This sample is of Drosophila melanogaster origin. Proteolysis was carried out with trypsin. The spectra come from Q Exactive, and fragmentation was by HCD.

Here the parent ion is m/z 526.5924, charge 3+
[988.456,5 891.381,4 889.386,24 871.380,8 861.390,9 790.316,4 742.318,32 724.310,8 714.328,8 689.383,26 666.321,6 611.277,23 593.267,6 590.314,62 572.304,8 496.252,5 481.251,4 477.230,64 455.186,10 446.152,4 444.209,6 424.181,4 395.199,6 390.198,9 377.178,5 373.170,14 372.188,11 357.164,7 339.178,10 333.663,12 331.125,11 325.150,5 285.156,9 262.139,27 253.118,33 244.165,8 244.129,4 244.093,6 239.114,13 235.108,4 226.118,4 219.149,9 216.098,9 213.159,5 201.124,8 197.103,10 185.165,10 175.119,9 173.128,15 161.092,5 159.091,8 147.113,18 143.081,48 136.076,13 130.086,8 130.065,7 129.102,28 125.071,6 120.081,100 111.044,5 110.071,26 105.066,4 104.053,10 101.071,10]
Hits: {"GVTHTDMFVLSQDK": "99%"}
Chemical formula: C68H108N18O23S | Calculated mass: 1576.7555 Da | Share of listed intensity explained: 72% | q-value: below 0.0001 | Taxon: Drosophila melanogaster | Measured neutral mass: 1576.755 Da | Residues whose order the peaks leave open: G1-T5
Peak assignments:
[988.456,5[b9] 891.381,4[?] 889.386,24[b8] 871.380,8[b8-H2O] 861.390,9[a8] 790.316,4[?] 742.318,32[b7] 724.310,8[b7-H2O] 714.328,8[a7] 689.383,26[y6] 666.321,6[?] 611.277,23[b6] 593.267,6[b6-H2O] 590.314,62[y5] 572.304,8[y5-H2O] 496.252,5[b5] 481.251,4[?] 477.230,64[y4] 455.186,10[int. THTD] 446.152,4[?] 444.209,6[int. LSQD] 424.181,4[?] 395.199,6[?] 390.198,9[y3] 377.178,5[?] 373.170,14[y3-NH3] 372.188,11[y3-H2O] 357.164,7[?] 339.178,10[?] 333.663,12[?] 331.125,11[int. SQD] 325.150,5[?] 285.156,9[?] 262.139,27[y2] 253.118,33[?] 244.165,8[?] 244.129,4[y2-H2O] 244.093,6[int. QD] 239.114,13[int. TH] 235.108,4[?] 226.118,4[?] 219.149,9[?] 216.098,9[int. SQ] 213.159,5[int. VL] 201.124,8[int. VT] 197.103,10[?] 185.165,10[int. VL-CO] 175.119,9[?] 173.128,15[int. VT-CO] 161.092,5[?] 159.091,8[?] 147.113,18[y1] 143.081,48[?] 136.076,13[?] 130.086,8[y1-NH3] 130.065,7[?] 129.102,28[a2] 125.071,6[?] 120.081,100[imm. F] 111.044,5[?] 110.071,26[imm. H] 105.066,4[?] 104.053,10[imm. M] 101.071,10[imm. Q]]